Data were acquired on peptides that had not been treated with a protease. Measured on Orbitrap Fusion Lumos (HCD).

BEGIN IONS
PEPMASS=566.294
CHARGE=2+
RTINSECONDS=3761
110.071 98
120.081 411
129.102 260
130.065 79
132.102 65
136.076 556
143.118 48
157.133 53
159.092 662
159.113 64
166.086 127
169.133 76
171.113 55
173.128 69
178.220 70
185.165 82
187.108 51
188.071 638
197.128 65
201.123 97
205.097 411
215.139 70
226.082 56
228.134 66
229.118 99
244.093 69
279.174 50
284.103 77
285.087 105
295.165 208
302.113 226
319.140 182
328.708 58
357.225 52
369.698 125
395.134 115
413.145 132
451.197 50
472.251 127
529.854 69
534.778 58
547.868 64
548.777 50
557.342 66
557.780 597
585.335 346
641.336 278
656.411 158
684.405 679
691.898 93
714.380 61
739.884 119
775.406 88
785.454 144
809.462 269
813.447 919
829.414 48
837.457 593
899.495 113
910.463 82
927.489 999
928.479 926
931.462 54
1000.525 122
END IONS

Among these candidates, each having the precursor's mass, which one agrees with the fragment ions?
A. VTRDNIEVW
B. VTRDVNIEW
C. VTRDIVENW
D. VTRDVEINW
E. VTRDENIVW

C - VTRDIVENW.

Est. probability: 99%
Identified fragments:
927.489 b8
813.447 b7
684.405 b6
159.092 immonium W
557.780 parent-NH3(2+)
205.097 y1
585.335 b5
302.113 y2-NH3
319.140 y2
656.411 a6
785.454 a7
472.251 b4
899.495 a8
229.118 internal-DI
201.123 b2
910.463 b8-NH3
244.093 internal-EN
173.128 a2
557.342 a5
226.082 internal-EN-H2O
931.462 y7
357.225 b3